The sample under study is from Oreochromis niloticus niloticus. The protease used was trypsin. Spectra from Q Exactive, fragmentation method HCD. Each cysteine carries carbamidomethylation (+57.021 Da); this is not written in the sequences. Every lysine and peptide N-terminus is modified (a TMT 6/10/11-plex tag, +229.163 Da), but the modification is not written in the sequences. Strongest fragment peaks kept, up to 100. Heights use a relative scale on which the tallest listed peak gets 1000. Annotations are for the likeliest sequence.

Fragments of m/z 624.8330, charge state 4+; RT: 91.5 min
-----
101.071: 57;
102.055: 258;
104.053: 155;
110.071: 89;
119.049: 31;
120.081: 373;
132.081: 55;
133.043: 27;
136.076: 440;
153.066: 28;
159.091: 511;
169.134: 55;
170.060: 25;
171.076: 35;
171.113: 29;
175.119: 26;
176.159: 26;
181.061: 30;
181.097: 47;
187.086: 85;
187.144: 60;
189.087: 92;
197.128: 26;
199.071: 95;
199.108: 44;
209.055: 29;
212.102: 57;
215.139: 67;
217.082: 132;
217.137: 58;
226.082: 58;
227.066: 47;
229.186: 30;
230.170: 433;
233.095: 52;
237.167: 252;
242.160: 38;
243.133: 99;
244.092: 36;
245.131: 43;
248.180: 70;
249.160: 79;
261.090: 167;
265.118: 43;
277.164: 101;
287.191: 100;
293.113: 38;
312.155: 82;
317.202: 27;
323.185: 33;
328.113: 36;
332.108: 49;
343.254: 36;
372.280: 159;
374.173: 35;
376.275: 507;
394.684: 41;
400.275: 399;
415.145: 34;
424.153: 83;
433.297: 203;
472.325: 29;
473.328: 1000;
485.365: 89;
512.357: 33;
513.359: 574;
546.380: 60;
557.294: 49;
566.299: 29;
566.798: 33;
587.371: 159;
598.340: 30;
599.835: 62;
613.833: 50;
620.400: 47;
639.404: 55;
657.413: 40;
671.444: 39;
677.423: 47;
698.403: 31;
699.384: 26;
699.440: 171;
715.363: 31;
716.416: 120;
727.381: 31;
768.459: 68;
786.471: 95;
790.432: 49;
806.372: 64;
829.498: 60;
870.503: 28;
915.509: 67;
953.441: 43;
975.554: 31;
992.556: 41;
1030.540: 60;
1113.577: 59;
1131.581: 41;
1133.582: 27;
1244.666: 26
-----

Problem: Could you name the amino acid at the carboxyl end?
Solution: K (lysine).

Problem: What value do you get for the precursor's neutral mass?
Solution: Using (m/z − 1.00728) × 4, the mass is 2495.303 Da.

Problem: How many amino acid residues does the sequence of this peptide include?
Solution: Length: 17 residues.

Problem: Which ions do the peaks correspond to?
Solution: 376.275 y1; 473.328 y2; 237.167 y2++; 587.371 y3; 716.416 y4; 829.498 y5; 992.556 y6; 287.191 b1; 400.275 b2; 513.359 b3; 699.440 b4; 786.471 b5; 915.509 b6; 1030.540 b7; 1131.581 b8; 1244.666 b9; 698.403 y4-H2O; 699.384 y4-NH3; 768.459 b5-H2O; 1113.577 b8-H2O; 372.280 a2; 485.365 a3; 671.444 a4; 187.144 internal-TL-CO; 189.087 internal-SE-CO; 197.128 internal-TL-H2O; 199.071 internal-SE-H2O; 212.102 internal-NP; 215.139 internal-TL; 217.082 internal-SE; 217.137 internal-LM-CO; 226.082 internal-EN-H2O; 233.095 internal-ME-CO; 243.133 internal-LE; 244.092 internal-EN; 245.131 internal-LM; 261.090 internal-ME; 265.118 internal-EY-CO; 293.113 internal-EY; 332.108 internal-SED; 374.173 internal-LME; 424.153 internal-MEY; 102.055 imm(E); 104.053 imm(M); 136.076 imm(Y); 159.091 imm(W); 230.170 intact tag

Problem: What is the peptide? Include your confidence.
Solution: GIIWSEDTLMEYLENPK
ID confidence: confident, 99%

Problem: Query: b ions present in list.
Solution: b1, b2, b3, b4, b5, b6, b7, b8 and b9.

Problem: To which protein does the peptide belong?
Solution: Cytochrome c (LOC100692041, A0A669EPW0), residues 60 to 76.